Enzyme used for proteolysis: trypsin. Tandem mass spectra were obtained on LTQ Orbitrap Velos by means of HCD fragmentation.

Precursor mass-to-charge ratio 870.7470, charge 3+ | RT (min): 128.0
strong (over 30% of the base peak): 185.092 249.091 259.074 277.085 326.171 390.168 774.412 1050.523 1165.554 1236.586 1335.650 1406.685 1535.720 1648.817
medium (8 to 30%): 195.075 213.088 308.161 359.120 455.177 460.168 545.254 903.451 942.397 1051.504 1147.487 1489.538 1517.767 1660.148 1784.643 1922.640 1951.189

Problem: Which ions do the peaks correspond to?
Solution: 774.41 y6 | 903.45 y7 | 1050.52 y8 | 1165.55 y9 | 1236.59 y10 | 1335.65 y11 | 1406.69 y12 | 1535.72 y13 | 1648.82 y14 | 277.09 b2 | 390.17 b3 | 1051.50 y18-18^2 | 213.09 b2-64 | 259.07 b2-18 | 326.17 b3-64 | 249.09 a2 | 359.12 int(QDD) | 460.17 int(TQDD)

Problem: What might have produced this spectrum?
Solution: M[+15.9949]ELTQDDLLEAVADFEERDNLK
Conf.: secure
Close rivals: none found

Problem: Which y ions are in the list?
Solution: y6, y7, y8, y9, y10, y11, y12, y13 and y14.

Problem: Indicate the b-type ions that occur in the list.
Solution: b2 and b3.